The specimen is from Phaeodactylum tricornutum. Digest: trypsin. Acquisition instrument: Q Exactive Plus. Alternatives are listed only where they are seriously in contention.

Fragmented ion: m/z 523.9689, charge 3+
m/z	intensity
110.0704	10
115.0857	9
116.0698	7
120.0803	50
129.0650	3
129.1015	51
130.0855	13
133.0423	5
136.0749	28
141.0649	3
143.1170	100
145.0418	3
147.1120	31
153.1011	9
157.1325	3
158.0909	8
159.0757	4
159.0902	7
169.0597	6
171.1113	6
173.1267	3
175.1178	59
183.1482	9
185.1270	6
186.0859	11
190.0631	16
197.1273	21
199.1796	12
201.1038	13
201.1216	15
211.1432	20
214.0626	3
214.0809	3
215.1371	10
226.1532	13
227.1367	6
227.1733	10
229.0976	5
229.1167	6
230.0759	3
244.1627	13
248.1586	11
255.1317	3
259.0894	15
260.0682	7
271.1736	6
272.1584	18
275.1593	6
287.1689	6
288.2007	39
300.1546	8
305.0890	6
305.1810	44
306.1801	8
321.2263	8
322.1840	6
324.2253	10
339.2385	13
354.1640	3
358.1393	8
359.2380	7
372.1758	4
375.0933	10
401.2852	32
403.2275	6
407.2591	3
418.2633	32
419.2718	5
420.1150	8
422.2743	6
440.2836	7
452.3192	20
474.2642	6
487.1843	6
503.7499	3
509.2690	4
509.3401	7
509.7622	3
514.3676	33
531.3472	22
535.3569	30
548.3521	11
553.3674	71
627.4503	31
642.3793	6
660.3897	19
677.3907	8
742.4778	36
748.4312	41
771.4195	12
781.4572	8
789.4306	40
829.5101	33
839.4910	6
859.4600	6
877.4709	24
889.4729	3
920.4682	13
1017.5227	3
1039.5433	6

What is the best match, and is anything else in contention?
KPLLTPMEELLGTK [firm]

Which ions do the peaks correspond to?
116.0698 y2-NH3^2+; 129.1015 y1-H2O; 130.0855 y1-NH3; 147.1120 y1; 201.1216 y4-NH3^2+; 226.1532 b2; 248.1586 y2; 272.1584 internal LGT; 287.1689 y3-H2O; 305.1810 y3; 321.2263 b3-H2O; 322.1840 y6-NH3^2+; 324.2253 internal PLL; 339.2385 b3; 354.1640 internal EEL-H2O; 358.1393 internal PME; 372.1758 internal EEL; 418.2633 y4; 452.3192 b4; 487.1843 internal PMEE; 509.2690 y9^2+; 531.3472 y5; 535.3569 b5-H2O; 553.3674 b5; 642.3793 y6-H2O; 660.3897 y6; 771.4195 y7-H2O; 781.4572 b7; 789.4306 y7; 920.4682 y8; 1017.5227 y9; 1039.5433 b9